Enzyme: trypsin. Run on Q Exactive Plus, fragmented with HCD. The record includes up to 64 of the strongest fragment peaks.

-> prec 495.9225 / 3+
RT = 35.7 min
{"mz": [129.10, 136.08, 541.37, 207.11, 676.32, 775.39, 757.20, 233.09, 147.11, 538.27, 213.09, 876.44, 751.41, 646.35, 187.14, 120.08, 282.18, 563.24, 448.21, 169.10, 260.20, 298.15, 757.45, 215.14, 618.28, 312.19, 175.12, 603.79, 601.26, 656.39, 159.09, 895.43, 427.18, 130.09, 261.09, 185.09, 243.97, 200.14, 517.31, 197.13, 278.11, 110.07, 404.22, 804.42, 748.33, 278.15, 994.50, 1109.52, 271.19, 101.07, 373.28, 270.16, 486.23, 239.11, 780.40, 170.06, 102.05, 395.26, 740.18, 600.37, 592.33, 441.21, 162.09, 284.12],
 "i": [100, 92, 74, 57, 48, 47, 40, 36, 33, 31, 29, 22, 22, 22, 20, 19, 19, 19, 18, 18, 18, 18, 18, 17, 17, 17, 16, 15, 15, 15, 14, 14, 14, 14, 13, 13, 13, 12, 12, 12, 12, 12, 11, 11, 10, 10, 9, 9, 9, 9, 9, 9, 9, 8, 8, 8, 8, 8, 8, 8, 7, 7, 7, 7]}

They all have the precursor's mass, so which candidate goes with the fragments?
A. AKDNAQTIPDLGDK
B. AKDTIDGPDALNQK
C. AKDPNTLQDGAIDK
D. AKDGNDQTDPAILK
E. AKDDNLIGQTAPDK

Chosen: D (AKDGNDQTDPAILK). Per candidate, the matched b and y ions number 2 for A, 2 for B, 2 for C, 11 for D and 2 for E.

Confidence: almost certain
Assignments:
ion	m/z
immonium Q	101.07
y1-H2O	129.10
y1-NH3	130.09
y1	147.11
y3 2+	187.14
b2	200.14
y2	260.20
y5 2+	271.19
y3	373.28
b5	486.23
y5	541.37
b6	601.26
y6	656.39
y7	757.45